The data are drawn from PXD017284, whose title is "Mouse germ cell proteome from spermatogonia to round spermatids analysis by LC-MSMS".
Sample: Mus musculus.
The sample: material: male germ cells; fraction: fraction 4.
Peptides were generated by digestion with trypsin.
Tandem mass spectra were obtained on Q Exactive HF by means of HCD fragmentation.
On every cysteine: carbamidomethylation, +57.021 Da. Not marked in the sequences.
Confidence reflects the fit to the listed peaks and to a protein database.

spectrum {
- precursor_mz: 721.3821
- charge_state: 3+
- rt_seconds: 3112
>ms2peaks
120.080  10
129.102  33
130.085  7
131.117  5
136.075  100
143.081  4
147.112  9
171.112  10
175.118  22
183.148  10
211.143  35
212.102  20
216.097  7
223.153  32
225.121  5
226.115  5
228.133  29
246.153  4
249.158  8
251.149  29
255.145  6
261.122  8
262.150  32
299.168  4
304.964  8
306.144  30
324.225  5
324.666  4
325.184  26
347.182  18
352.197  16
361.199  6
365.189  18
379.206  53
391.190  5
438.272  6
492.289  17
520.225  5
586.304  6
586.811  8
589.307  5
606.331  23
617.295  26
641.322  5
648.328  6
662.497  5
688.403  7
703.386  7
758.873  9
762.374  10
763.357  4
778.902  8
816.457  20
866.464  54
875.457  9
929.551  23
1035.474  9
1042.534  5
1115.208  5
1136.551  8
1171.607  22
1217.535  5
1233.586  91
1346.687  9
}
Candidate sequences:
- LQHINPLLPTCLNKEESR 99%
Monoisotopic mass: 2161.1314 Da
Backbone bonds with an ion: 14 of 17
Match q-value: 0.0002
Observed mass: 2161.124 Da
Stretches of unproven order: L1-H3, K14-E15
Fragment ions:
175.118,y1
225.121,b2-NH3
262.150,y2
324.225,int PLL
324.666,y5++
325.184,int INP
352.197,b6++
361.199,b3-H2O
365.189,int HIN
379.206,b3
391.190,y3
438.272,int INPL
492.289,b4
589.307,b5-NH3
606.331,b5
617.295,y10++
648.328,y5
703.386,b6
762.374,y6
778.902,y13++
816.457,b7
875.457,y7
929.551,b8
1035.474,y8
1136.551,y9
1233.586,y10
1346.687,y11